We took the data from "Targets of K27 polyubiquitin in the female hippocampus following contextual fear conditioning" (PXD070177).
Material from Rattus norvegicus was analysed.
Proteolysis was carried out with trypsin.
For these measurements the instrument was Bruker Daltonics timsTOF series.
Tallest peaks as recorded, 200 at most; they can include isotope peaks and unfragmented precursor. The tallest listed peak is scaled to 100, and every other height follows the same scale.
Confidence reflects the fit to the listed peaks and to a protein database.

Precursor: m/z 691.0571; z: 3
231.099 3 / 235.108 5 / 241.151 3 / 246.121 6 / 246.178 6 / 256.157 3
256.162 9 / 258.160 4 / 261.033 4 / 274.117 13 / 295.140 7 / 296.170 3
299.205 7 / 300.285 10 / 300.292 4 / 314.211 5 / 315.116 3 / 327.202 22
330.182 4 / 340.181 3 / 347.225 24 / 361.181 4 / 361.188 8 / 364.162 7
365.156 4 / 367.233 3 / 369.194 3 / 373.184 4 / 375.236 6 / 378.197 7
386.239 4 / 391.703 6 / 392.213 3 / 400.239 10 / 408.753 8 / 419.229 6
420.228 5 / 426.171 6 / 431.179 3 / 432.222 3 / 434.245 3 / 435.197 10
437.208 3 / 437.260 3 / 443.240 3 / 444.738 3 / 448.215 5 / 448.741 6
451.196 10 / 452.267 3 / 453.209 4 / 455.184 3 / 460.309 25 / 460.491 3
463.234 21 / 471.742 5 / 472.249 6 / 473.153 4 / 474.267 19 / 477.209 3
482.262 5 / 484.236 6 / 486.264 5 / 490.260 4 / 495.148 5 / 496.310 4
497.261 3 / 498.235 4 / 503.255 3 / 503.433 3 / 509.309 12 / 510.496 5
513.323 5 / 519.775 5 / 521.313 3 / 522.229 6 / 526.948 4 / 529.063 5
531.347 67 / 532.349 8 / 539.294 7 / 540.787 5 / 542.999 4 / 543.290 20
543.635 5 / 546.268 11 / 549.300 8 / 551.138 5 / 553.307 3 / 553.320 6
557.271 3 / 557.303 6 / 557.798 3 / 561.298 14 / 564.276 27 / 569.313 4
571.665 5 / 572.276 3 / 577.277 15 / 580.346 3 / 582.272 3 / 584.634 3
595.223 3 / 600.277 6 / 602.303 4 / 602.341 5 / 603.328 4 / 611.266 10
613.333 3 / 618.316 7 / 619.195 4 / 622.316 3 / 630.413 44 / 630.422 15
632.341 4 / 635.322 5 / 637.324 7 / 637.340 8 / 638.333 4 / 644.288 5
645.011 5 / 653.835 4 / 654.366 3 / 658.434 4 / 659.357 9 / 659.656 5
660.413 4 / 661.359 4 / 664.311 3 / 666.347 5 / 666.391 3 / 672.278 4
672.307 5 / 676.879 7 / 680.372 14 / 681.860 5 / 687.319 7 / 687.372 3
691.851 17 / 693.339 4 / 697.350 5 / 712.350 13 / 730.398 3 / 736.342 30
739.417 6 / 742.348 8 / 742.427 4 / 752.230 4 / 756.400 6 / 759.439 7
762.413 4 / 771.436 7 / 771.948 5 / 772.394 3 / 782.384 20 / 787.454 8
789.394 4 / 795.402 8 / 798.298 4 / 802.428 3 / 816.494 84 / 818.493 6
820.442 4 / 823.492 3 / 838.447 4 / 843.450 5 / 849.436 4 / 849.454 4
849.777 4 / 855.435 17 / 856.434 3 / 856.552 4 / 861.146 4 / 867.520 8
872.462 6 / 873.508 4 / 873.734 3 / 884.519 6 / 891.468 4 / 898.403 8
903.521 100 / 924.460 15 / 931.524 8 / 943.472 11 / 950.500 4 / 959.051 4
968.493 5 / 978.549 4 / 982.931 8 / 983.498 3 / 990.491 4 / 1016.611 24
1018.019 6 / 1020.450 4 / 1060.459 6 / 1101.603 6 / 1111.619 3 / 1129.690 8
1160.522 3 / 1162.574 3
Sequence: AAIAFSFFSILSWVALTVK
Match confidence: secure
PTMs: none
Calculated monoisotopic mass: 2070.1554 Da
Explained intensity: 36%
Backbone bonds with an ion: 14 of 18
Protein's organism: Rattus norvegicus
Neutral mass: 2070.149 Da
Peak identities:
y(8) 903.52
y(7) 816.49
y(5) 531.35
y(4) 460.31
y(9) 1016.61
y(3) 347.23
b(4) 327.20
b(6)-H2O 543.29
b(5) 474.27
b(8) 855.44
y(6) 630.42
b(9)-H2O 924.46
b(6) 561.30
internal SW 274.12
y(7)-NH3++ 400.24
b(3) 256.16
y(10) 1129.69
y(5) isotope 532.35
y(7)++ 408.75
a(4) 299.21
internal FF 295.14
internal SW-CO 246.12
y(2) 246.18
internal IAFS 419.23
internal FS 235.11
internal SWV 373.18
internal AFSF 453.21
b(8) isotope 856.43
y(8)++ 452.27